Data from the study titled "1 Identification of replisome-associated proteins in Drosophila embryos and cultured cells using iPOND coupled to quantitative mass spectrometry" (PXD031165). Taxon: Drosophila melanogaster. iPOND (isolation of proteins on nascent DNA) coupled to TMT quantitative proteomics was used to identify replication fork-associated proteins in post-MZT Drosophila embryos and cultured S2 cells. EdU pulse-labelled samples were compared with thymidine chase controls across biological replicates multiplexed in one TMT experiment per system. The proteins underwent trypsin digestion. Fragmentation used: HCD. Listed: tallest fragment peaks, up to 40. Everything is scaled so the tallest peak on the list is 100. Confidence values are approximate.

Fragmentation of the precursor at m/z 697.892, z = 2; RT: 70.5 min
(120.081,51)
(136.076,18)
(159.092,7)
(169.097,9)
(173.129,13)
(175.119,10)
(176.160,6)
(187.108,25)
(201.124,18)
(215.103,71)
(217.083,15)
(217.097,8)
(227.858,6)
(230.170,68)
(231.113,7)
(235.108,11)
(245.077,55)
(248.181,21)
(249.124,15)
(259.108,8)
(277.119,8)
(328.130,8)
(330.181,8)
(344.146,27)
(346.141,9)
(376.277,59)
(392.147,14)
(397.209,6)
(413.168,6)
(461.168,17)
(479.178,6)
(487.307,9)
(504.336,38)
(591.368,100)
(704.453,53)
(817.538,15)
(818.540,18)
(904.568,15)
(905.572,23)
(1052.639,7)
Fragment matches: 376.277 is y1 +K(tmt); 504.336 is y2 +Q; 591.368 is y3 +S; 704.453 is y4 +L; 817.538 is y5 +L; 904.568 is y6 +S; 215.103 is b2 +VD; 344.146 is b3 +E; 487.307 is y2-NH3; 187.108 is a2; 173.129 is int SL-CO; 201.124 is int SL; 217.083 is int DE-CO; 217.097 is int FS-H2O; 235.108 is int FS; 245.077 is int DE; 249.124 is int EF-CO; 259.108 is int EF-H2O; 277.119 is int EF; 392.147 is int DEF; 479.178 is int DEFS; 120.081 is immonium F; 230.170 is cleaved tag
Candidate: VDEFSLLSQK(tmt) - 0.99
Modifications: a TMT 6/10/11-plex tag on K10 | Elemental formula: C60[13C]4H104N13[15N]O20 | Calculated monoisotopic mass: 1393.7656 Da | Matched intensity: 79% | Bond coverage: 8 of 9 | From protein: HL08109p (Acaa, Q9VL70) | Protein positions: 181-190 | Observed mass: 1393.769 Da | Order taken from the database: V1-D2